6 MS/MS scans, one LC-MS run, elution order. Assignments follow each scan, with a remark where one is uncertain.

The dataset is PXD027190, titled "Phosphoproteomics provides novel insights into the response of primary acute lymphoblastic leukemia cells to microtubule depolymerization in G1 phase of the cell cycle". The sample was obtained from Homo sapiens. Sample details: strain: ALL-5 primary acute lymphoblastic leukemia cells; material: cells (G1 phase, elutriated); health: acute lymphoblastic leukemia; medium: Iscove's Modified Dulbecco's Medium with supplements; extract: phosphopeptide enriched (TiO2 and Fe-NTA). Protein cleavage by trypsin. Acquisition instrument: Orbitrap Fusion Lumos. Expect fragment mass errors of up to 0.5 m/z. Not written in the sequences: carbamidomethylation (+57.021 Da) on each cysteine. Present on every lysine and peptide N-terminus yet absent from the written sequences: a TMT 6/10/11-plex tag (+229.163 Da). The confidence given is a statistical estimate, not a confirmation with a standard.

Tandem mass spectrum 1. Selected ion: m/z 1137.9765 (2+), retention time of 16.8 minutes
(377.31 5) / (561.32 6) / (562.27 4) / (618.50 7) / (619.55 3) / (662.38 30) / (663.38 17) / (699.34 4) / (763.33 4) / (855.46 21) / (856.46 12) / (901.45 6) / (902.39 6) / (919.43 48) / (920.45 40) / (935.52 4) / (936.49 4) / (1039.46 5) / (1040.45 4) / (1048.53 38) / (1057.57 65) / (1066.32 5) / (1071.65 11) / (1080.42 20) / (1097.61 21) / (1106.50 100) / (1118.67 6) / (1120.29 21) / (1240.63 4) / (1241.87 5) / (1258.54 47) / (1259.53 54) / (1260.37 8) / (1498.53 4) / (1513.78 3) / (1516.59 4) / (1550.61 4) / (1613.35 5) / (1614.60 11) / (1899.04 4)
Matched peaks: y5 (561.32); y6 (662.38); y9 (935.52); y12 (1258.54); b1 (377.31); b4 (763.33); b11 (1498.53); y12-H2O (1240.63); b6-H3PO4 (919.43); y6 isotope (663.38)
Interpretation: M(ox)PCESS(ph)PPESADTPTSTR 65% / M(ox)PCES(ph)SPPESADTPTSTR 20%
The site of the modification is ambiguous.
Precursor neutral mass: 2273.938 Da

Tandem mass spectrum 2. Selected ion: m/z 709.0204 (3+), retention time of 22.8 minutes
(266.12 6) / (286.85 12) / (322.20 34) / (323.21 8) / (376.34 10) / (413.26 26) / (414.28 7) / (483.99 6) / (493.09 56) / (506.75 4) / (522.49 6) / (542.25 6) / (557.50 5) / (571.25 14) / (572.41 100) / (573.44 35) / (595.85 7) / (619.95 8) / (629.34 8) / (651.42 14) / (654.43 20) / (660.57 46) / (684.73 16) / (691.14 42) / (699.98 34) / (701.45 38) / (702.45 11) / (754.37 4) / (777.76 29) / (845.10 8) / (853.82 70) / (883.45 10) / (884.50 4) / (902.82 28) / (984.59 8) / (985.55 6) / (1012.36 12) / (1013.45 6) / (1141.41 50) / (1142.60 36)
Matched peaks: y1 (376.34); y3 (572.41); y3++ (286.85); y4 (701.45); y7 (984.59); y7++ (493.09); y8++ (557.50); b5 (754.37); b6 (883.45); b7 (1012.36); b7++ (506.75); b8 (1141.41); b9++ (619.95); y7-H2O++ (483.99); b8-H3PO4++ (522.49); b10-H2O++ (654.43); b8++ or b9-H3PO4++ (571.25); b12++ or y12-NH3++ (777.76); y3 isotope (573.44); y4 isotope (702.45); b6 isotope (884.50); y7 isotope (985.55); b7 isotope (1013.45); b8 isotope (1142.60)
Interpretation: SAS(ph)QAEEEPSVEPVK 70% / S(ph)ASQAEEEPSVEPVK 25%
The site of the modification is ambiguous.
Precursor neutral mass: 2124.039 Da

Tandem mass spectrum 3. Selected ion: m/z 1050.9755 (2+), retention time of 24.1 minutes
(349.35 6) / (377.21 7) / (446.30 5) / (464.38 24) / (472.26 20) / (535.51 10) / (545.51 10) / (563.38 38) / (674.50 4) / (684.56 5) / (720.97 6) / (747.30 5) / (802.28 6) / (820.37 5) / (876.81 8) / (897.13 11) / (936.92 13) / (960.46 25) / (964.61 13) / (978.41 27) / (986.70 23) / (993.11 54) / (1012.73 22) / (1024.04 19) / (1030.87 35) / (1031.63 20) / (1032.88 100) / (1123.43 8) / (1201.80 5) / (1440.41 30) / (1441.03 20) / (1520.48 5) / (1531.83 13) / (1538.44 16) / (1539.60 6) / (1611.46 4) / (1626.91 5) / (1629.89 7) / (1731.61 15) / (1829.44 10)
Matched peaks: y4 (472.26); y6 (674.50); y7 (802.28); y10 (1123.43); y15 (1538.44); b1 (377.21); b2 (464.38); b3 (563.38); b5 (747.30); b8 (978.41); b14 (1629.89); y15-H3PO4 (1440.41); y15-H2O (1520.48); y15-H3PO4++ (720.97); y17-H3PO4 (1626.91); b2-H2O (446.30); b3-H2O (545.51); b8-H2O (960.46); b11-H3PO4 (1201.80); b14-H3PO4 (1531.83); b14-H2O (1611.46); b16-H3PO4 (1731.61); a1 (349.35); a3 (535.51)
Interpretation: FSVPSGSSPGS(ph)QSDAEPR 90%
Modifications: phosphorylation on S11 | Precursor neutral mass: 2099.936 Da | Residues the ladder does not order: P4-S5, G6-S8, P9-S11, S13-D14, A15-R18

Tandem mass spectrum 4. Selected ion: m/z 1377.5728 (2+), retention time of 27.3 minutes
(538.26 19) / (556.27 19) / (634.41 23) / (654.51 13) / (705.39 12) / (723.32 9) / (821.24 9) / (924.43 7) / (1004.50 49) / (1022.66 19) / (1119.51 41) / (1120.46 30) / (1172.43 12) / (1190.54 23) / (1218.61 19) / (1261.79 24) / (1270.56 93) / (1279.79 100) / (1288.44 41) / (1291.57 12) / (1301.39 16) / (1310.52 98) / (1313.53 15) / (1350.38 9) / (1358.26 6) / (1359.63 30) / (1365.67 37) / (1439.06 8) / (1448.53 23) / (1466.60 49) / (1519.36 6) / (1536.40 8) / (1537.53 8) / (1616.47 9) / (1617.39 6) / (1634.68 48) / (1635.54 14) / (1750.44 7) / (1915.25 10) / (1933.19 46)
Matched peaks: y5 (654.51); y6 (821.24); y11 (1288.44); y13 (1536.40); y15 (1750.44); b4 (634.41); b8 (1004.50); b9 (1119.51); b10 (1218.61); b11 (1365.67); b12 (1466.60); b14 (1634.68); y5-H3PO4 (556.27); y6-H3PO4 (723.32); y9-H3PO4 (1022.66); y12-H3PO4 (1291.57); y13-NH3 (1519.36); y16-H2O++ (924.43); b12-H2O (1448.53); y11-H3PO4 or a10 (1190.54)
Interpretation: ETSSPGTDDVFTPAPSDS(ph)PS(ph)SQR 40% / ETSSPGTDDVFTPAPSDS(ph)PSS(ph)QR 40%
The site of the modification is ambiguous.
Precursor neutral mass: 2753.131 Da

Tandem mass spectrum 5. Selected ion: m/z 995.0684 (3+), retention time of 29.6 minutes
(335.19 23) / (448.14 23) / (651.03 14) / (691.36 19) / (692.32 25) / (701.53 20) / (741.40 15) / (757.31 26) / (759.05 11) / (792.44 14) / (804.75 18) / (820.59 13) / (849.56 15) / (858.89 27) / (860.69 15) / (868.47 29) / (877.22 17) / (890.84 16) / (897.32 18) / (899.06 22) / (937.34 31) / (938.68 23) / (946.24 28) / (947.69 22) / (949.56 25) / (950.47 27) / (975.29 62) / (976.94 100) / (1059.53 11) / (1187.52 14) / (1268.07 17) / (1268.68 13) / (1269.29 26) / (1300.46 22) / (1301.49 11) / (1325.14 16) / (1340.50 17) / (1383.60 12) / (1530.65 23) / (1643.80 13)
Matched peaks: y2 (335.19); y3 (448.14); y5 (691.36); y10 (1340.50); y14++ (899.06); b7 (1059.53); b8 (1187.52); b9 (1300.46); b10++ (701.53); b11 (1530.65); b12 (1643.80); b19++ (1268.68); y7-NH3 (950.47); b10-H2O (1383.60); b20++ or y21-H2O++ (1325.14); b9 isotope (1301.49)
Interpretation: SSS(ph)DDEEQLTELDEEM(ox)ENEICR 35% / SS(ph)SDDEEQLTELDEEM(ox)ENEICR 35% / S(ph)SSDDEEQLTELDEEM(ox)ENEICR 15%
The site of the modification is ambiguous.
Precursor neutral mass: 2982.183 Da

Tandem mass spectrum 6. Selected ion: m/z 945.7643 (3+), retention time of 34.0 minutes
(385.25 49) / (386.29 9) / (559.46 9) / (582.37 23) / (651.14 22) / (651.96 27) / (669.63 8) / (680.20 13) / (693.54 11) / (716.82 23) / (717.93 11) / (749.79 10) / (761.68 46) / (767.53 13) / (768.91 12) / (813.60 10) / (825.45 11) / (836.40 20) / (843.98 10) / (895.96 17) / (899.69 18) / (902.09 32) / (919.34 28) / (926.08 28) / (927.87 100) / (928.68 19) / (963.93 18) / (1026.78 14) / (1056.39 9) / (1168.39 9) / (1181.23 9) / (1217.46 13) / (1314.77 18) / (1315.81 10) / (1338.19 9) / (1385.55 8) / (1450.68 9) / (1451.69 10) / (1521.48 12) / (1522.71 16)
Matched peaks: y3 (385.25); y5 (680.20); y6 (767.53); y9 (1056.39); y13 (1385.55); y13++ (693.54); y14++ (749.79); b6 (919.34); b11 (1450.68); b12++ (761.68); y7-H2O (836.40); y5-H3PO4 or b8++ (582.37); y3 isotope (386.29)
Interpretation: EQFGNNPFSSLAGNSDSSSS(ph)QPLR 35% / EQFGNNPFSSLAGNSDSSS(ph)SQPLR 25% / EQFGNNPFSSLAGNSDSS(ph)SSQPLR 15% / EQFGNNPFSSLAGNSDS(ph)SSSQPLR 15%
The site of the modification is ambiguous.
Precursor neutral mass: 2834.271 Da